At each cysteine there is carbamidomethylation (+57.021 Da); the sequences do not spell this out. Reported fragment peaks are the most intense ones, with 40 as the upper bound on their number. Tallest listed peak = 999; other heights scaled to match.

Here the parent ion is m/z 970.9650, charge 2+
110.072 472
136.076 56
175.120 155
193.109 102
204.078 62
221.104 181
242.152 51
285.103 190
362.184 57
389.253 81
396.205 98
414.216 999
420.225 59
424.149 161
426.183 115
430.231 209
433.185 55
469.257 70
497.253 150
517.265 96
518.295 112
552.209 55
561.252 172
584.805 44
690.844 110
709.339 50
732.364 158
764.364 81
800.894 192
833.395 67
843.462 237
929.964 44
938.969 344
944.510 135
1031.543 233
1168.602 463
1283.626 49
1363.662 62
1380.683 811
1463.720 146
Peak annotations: y1 (175.12); y3 (389.25); y4 (518.30); y7 (843.46); y8 (944.51); y9 (1031.54); y10 (1168.60); y10++ (584.81); y11 (1283.63); y12 (1380.68); y12++ (690.84); y13++ (764.36); b3 (414.22); b4 (561.25); y12-NH3 (1363.66); y13-CH4SO (1463.72); y13-CH4SO++ (732.36); b3-H2O (396.21); b4-CH4SO (497.25); b6-CH4SO (709.34); prec-CH4SO++ (938.97); internal-HM[Oxidation] (285.10); immonium H (110.07); immonium Y (136.08)
ID: YLHM[Oxidation]PDHSTPVEETLR
Match confidence: 99%
Modified residues: oxidation on M4 | Elemental formula: C84H129N23O28S | Theoretical neutral mass: 1939.9098 Da | Share of listed intensity explained: 77% | Bond coverage: 10 of 15

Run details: The sample comes from Homo sapiens. Recorded for this sample: clinical group: histologically normal; time: adult; material: liver; extract: basic reversed-phase peptide fractionation; method: basic reversed-phase fractionation, LTQ Orbitrap Velos; fraction: 05. Precursors were fragmented using HCD.